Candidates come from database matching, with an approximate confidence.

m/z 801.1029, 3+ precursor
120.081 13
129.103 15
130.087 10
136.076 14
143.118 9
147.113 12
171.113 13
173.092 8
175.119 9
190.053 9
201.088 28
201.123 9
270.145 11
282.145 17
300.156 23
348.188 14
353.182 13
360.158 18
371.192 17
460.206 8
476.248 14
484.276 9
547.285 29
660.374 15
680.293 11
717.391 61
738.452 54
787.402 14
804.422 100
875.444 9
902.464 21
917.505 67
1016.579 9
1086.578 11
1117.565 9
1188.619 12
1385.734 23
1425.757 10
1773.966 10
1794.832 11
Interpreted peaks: 147.113 -> y1 +K, 348.188 -> y3 +NS, 476.248 -> y4 +Q, 547.285 -> y5 +A, 660.374 -> y6 +L, 717.391 -> y7 +G, 804.422 -> y8 +S, 917.505 -> y9 +I, 1016.579 -> y10 +V, 1188.619 -> y12 +GD, 201.088 -> b2 +EA, 300.156 -> b3 +V, 371.192 -> b4 +A, 484.276 -> b5 +I, 1385.734 -> b14, 129.103 -> y1-18, 130.087 -> y1-17, 787.402 -> y8-17, 282.145 -> b3-18, 353.182 -> b4-18, 173.092 -> a2, 143.118 -> internal AV-28, 171.113 -> internal AV, 201.123 -> internal SL
Likeliest peptide: EAVAINKSLSSLGDVISGLAQNSK
How sure: high
Could also be: none
Mods: none; Calculated mass: 2400.2860 Da; Mass error: +0.4 ppm; Matched intensity: 70%; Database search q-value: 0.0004; Source protein: Kinesin-like protein (Tb10.61.1750, Q388B7); Residues: 736-759; Observed mass: 2400.287 Da

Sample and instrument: In terms of species, the sample is from Trypanosoma brucei. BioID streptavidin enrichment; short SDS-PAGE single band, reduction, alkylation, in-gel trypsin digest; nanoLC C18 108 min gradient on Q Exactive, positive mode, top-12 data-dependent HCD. Sample conditions: material: cells; time: bloodstream form. The protein sample was treated with trypsin for digestion. Run on Q Exactive. Charge deconvolution was applied to those fragments whose charge was readable.